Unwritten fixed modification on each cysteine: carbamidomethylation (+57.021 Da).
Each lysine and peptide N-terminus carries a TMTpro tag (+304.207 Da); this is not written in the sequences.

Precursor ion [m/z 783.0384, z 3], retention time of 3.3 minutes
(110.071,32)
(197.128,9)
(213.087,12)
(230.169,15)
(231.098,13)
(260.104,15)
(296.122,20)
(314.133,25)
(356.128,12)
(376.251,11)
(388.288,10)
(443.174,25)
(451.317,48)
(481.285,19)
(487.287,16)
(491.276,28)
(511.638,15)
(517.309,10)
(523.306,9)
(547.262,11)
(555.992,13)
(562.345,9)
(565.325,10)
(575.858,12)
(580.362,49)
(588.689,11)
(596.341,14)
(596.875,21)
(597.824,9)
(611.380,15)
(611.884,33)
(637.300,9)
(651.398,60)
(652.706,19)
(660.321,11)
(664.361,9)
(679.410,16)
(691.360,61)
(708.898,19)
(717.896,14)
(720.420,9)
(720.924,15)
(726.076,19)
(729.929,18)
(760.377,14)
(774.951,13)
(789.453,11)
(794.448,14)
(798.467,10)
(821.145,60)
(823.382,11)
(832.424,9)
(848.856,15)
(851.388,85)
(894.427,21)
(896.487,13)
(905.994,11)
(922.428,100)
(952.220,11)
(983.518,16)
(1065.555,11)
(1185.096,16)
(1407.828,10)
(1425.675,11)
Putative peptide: ADEACAPDTESNMAEK
Conf.: very strong
Next best: n/a
Mods: only the fixed ones; Molecular formula: C83[13C]14H157N21[15N]4O37S2; Error: -1.3 ppm; Cleavages seen: 10 of 15; From protein: Diacylglycerol kinase gamma (DGKG, P49619); Organism: Homo sapiens; Precursor neutral mass: 2346.093 Da; Residues the ladder does not order: E3-A4, P7-E10, N12-M13
Fragment matches: int. PDT-18 296.122; int. PDT 314.133; b1 376.251; int. PDTE 443.174; y1 451.317; b2 491.276; y2-18 562.345; y2 580.362; y3 651.398; b4 691.360; b5 851.388; a6 894.427; y5 896.487; b6 922.428; y6 983.518; y10 1425.675

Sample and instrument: Sample source (organism): Homo sapiens. Sample details: run type: fraction series; material: spinal cord tissue; extract: high-pH reversed-phase peptide fraction; fraction: 28. The digesting enzyme was trypsin. Fragmentation was carried out by HCD, with Orbitrap Astral as the instrument.